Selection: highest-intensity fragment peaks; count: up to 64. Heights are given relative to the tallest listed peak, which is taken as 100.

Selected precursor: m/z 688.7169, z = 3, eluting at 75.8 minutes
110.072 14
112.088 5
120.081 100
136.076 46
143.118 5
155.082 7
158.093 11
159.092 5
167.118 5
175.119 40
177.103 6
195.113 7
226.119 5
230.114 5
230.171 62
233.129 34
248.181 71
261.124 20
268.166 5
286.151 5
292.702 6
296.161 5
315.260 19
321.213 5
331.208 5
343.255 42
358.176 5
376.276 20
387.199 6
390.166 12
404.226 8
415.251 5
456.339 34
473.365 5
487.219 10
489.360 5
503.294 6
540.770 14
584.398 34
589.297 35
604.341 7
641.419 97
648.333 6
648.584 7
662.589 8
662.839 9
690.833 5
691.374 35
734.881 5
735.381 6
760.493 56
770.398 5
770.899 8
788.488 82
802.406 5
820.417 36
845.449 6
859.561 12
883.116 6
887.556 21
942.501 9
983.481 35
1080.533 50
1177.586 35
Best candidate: [TMT6plex]-ILQGFVPPYESTVTQR, secure, 99%
Modifications: a TMT 6/10/11-plex tag on the N-terminus; Chemical formula: C92[13C]4H151N22[15N]O27; Calculated monoisotopic mass: 2063.1254 Da; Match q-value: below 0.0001; Observed mass: 2063.129 Da; Order not fixed by the main ion series: T14-Q15
Peak assignments: Imm-R-NH3 (112.09), Imm-F (120.08), Imm-Y (136.08), y1-NH3 (158.09), int(PP-CO) (167.12), y1 (175.12), int(PP) (195.11), int(TQ) (230.11), tag ion (230.17), int(PY-CO) (233.13), int(PY) (261.12), y2-NH3 (286.15), a1 (315.26), b1 (343.26), int(PPY) (358.18), y3-NH3 (387.20), int(PYE) (390.17), y3 (404.23), b2 (456.34), int(PPYE) (487.22), y4 (503.29), y9++ (540.77), b3 (584.40), y10++ (589.30), y5 (604.34), b4 (641.42), y6 (691.37), a5 (760.49), b5 (788.49), y7-H2O (802.41), y7 (820.42), a6 (859.56), b6 (887.56), y8 (983.48), y9 (1080.53), y10 (1177.59)

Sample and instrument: Organism(s): Synechococcus elongatus PCC 7942 = FACHB-805. The sample: strain: PCC 7942. For digestion, trypsin was used. Note that the instrument was Q Exactive HF.